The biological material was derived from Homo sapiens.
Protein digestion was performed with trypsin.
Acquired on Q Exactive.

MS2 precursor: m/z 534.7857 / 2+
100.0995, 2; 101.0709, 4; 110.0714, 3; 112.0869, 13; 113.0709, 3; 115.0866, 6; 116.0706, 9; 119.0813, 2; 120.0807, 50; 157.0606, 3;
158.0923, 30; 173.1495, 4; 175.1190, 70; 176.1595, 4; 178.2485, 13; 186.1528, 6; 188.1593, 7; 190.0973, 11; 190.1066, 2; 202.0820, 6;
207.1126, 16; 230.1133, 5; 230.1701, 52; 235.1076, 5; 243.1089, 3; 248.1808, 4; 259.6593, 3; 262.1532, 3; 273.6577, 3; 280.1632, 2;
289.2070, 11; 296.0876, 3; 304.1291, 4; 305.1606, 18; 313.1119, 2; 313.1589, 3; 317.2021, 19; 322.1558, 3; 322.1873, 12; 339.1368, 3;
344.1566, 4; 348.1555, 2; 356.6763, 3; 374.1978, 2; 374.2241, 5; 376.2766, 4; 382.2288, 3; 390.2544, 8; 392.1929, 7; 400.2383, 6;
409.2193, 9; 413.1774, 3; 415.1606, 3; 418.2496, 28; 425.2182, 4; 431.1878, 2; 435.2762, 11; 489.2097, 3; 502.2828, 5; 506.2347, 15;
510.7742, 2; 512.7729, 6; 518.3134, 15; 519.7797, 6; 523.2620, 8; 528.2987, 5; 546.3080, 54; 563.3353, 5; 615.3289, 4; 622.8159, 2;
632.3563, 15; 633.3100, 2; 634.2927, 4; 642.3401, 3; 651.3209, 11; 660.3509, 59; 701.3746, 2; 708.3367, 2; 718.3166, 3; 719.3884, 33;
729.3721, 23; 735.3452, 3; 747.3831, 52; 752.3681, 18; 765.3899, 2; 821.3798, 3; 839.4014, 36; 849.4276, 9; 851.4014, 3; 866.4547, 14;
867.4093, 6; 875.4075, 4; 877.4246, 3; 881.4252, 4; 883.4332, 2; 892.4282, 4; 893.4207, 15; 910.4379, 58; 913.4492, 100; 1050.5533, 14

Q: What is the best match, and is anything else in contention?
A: (tmt)-STQNSFR
Probability correct: 99%
Could also be: none

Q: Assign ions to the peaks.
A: immonium Q = 101.0709, immonium R-NH3 = 112.0869, immonium F = 120.0807, y1-NH3 = 158.0923, y1 = 175.1190, int. NS = 202.0820, int. SF-CO = 207.1126, int. TQ = 230.1133, tag ion = 230.1701, int. SF = 235.1076, int. QN = 243.1089, a1 = 289.2070, y2-NH3 = 305.1606, b1 = 317.2021, y2 = 322.1873, int. TQN = 344.1566, a2 = 390.2544, y3-NH3 = 392.1929, b2-H2O = 400.2383, y3 = 409.2193, b2 = 418.2496, int. TQNS = 431.1878, y4-NH3 = 506.2347, a3 = 518.3134, y4 = 523.2620, b3-H2O = 528.2987, b3 = 546.3080, a4 = 632.3563, y5-H2O = 633.3100, y5-NH3 = 634.2927, b4-H2O = 642.3401, y5 = 651.3209, b4 = 660.3509, a5 = 719.3884, b5-H2O = 729.3721, y6-NH3 = 735.3452, b5 = 747.3831, y6 = 752.3681, b6-NH3 = 877.4246

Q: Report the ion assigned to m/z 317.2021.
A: m/z 317.2021: b1, the first residue (S), charge 1+.

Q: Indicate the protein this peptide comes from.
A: ATP-dependent DNA helicase Q1 (RECQL, P46063), residues 593 to 599.